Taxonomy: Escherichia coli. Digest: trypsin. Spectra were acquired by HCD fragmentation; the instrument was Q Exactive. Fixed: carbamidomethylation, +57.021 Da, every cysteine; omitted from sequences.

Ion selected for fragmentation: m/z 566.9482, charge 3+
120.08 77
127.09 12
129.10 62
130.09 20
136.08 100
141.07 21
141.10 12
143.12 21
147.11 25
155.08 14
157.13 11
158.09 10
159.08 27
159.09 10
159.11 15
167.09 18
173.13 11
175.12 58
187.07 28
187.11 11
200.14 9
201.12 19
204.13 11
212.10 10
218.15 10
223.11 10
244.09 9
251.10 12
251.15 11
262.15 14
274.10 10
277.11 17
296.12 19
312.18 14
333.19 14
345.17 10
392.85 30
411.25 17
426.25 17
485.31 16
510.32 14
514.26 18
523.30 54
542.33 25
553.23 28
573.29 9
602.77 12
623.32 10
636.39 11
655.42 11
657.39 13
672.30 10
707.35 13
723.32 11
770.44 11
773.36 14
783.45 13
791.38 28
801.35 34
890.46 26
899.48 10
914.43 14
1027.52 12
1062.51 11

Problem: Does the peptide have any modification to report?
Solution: No, nothing to report.

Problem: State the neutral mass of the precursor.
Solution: It comes to 1697.823 Da, via (m/z − 1.00728) × 3.

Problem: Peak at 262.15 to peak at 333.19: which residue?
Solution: Observed 71.04, residue mass 71.04, matched to alanine (A).

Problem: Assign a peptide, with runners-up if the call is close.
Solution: GEVTGDIHVEITDASR (confidence 0.99)

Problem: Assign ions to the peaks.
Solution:
* 175.12 = y(1)
* 262.15 = y(2)
* 333.19 = y(3)
* 791.38 = y(7)
* 890.46 = y(8)
* 1027.52 = y(9)
* 514.26 = y(9) 2+
* 707.35 = y(13) 2+
* 187.07 = b(2)
* 158.09 = y(1)-NH3
* 159.08 = a(2)

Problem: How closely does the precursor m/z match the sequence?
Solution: The error is +0.4 ppm relative to the theoretical m/z of 566.9480.

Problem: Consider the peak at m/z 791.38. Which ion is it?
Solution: m/z: 791.38 | Ion: y(7) | Description: the last 7 residues (EITDASR), charge 1+

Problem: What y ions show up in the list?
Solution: y1, y2, y3, y7, y8, y9 and y13.